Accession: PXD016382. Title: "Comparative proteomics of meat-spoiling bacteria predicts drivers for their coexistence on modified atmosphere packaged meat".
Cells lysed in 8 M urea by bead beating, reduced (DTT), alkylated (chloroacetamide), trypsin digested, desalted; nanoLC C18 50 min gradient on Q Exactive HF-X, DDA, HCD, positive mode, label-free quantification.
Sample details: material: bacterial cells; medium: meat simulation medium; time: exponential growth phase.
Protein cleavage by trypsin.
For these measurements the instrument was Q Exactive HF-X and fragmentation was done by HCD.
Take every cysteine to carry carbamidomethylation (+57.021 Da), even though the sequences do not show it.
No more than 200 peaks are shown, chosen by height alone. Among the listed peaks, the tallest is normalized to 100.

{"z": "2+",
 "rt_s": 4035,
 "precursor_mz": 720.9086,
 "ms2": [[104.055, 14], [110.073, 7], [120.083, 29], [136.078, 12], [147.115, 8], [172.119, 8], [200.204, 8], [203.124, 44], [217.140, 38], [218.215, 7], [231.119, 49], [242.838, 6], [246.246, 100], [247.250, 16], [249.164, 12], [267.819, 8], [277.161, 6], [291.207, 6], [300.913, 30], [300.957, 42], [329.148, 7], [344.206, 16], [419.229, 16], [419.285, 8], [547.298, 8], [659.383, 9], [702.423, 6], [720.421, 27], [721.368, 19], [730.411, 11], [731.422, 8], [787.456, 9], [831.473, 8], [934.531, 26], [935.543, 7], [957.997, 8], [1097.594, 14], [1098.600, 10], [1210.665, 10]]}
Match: MVLYFVDLLEAK
Posterior probability: 90%
Could also be: none in contention
Mods: none
Molecular formula: C69H109N13O18S
Theoretical neutral mass: 1439.7734 Da
Precursor mass error: +20.3 ppm
Matched intensity: 37%
Backbone bonds with an ion: 5 of 11
Protein: Patatin-like phospholipase family protein (RAK27_17120, A0AAW9KE15)
Residues: 410-421
Organism: Carnobacterium maltaromaticum
Measured neutral mass: 1439.803 Da
Stretches of unproven order: M1-V2, V6-A11
Assigned peaks: {"231.12": "b2", "203.12": "a2", "120.08": "imm. F", "934.53": "y8", "344.21": "b3", "1097.59": "y9", "104.06": "imm. M", "136.08": "imm. Y", "1098.60": "y9 13C", "1210.67": "y10", "787.46": "y7", "147.12": "y1", "935.54": "y8 13C"}